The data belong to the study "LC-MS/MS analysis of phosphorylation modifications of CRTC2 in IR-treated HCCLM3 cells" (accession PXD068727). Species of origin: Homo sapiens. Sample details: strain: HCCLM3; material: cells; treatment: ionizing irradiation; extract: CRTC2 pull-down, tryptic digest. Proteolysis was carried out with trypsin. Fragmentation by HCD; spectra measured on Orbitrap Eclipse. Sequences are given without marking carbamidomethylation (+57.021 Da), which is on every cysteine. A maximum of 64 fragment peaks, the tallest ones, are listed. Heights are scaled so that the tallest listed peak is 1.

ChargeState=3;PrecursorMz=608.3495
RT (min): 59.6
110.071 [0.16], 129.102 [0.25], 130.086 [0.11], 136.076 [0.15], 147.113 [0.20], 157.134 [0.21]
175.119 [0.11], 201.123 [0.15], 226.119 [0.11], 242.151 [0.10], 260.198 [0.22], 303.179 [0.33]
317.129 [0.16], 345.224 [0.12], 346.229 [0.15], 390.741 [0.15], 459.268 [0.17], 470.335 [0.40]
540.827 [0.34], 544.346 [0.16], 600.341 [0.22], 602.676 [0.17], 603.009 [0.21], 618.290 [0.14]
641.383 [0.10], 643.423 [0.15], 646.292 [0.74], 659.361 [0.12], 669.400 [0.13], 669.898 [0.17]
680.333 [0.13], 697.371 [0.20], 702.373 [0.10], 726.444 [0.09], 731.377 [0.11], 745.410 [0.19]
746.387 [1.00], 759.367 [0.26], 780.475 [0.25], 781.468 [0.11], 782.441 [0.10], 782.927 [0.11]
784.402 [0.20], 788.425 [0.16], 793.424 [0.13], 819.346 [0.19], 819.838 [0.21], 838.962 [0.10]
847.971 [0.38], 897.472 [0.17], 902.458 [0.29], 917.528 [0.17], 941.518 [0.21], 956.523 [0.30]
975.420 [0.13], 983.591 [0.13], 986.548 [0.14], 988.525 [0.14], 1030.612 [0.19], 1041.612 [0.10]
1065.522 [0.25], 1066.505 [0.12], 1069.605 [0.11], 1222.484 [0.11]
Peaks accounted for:
imm. H 110.071
y1-H2O 129.102
y1-NH3 130.086
y1 147.113
b2-H2O 226.119
y2 260.198
y7++ 390.741
y8++ 459.268
y5 544.346
p-NH3+++ 602.676
p-NH3+++ M+1 603.009
y6 643.423
y12++ 669.400
y12++ M+1 669.898
b6 680.333
b12++ 697.371
b13-NH3++ 745.410
y7 780.475
b7 793.424
b15++ 838.962
y15++ 847.971
y8 917.528
y9 1030.612
Best match: KDEIGHILHHVNIGLK [99%]
Elemental formula: C82H135N25O22
Precursor error: +2.9 ppm
Matched intensity: 33%
Bonds covered: 11 of 15
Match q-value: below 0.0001
Source protein: Activating signal cointegrator 1 complex subunit 3 (ASCC3, Q8N3C0)
Location: 1156-1171
Taxon: Homo sapiens